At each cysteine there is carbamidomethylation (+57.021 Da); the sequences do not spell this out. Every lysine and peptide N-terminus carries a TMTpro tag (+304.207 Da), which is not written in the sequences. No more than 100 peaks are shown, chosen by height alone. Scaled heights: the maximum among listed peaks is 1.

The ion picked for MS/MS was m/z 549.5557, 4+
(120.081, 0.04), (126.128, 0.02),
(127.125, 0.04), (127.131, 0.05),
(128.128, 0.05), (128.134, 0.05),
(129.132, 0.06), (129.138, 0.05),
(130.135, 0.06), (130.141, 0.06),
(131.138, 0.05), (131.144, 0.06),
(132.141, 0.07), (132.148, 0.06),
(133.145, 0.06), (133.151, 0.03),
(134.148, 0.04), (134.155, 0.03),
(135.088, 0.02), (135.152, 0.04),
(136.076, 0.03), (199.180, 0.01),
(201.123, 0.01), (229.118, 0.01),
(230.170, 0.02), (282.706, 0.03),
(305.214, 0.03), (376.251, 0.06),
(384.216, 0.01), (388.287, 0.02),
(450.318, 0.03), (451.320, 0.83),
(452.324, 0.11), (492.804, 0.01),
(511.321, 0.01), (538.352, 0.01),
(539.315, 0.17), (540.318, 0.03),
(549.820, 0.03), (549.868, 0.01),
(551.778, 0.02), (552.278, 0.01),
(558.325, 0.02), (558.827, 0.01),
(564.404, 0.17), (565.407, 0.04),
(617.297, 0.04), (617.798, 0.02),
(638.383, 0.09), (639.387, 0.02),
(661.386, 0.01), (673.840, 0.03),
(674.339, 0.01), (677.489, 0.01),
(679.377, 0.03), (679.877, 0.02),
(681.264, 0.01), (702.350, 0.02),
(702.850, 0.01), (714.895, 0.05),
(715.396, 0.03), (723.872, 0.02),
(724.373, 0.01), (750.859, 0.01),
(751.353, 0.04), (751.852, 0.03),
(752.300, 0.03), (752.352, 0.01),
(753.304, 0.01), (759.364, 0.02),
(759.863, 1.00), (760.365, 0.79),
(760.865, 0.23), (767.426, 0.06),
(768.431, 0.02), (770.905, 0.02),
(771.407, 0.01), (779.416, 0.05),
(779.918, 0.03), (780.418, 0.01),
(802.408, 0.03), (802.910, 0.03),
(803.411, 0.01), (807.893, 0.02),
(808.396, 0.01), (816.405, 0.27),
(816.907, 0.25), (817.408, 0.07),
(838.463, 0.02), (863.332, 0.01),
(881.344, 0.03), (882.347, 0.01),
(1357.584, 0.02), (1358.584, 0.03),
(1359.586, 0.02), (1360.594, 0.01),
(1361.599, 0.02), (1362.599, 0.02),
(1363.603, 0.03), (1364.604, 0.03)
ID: AYVEANQMLGDLIK with a sodium ion in place of a proton (+21.982 Da) (unlocalised) (prob. 90%)
Observed mass: 2194.194 Da
Peak identities: y1+ = 451.32, y2+ = 564.40, y2++ = 282.71, y3+ = 677.49, y6++ = 492.80, y7++ = 558.33, y9++ = 679.38, y10++ = 714.90, y11++ = 779.42, b1+ = 376.25, b2+ = 539.32, b3+ = 638.38, b4+ = 767.43, b5+ = 838.46, y11-NH3++ = 770.91, a2+ = 511.32, VE-CO internal = 201.12, VE internal = 229.12, imm Y = 136.08, intact tag = 305.21, reporter = 126.13, reporter = 127.13, reporter = 127.13, reporter = 128.13, reporter = 128.13, reporter = 129.13, reporter = 129.14, reporter = 130.14, reporter = 130.14, reporter = 131.14, reporter = 131.14, reporter = 132.14, reporter = 132.15, reporter = 133.15, reporter = 133.15, reporter = 134.15, reporter = 134.16, reporter = 135.15, y1+ 13C = 452.32, b2+ 13C = 540.32, y7++ 13C = 558.83, y2+ 13C = 565.41, b3+ 13C = 639.39, y9++ 13C = 679.88, y10++ 13C = 715.40, b4+ 13C = 768.43, y11-NH3++ 13C = 771.41, y11++ 13C = 779.92, y11++ 13C2 = 780.42

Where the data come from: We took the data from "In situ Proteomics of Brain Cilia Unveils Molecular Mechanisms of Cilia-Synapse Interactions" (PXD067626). Source species: Mus musculus. Conditions of this sample: extract: streptavidin-enriched biotinylated proteins; fraction: fraction 8. The peptides result from digestion with trypsin. Precursor fragmentation: HCD.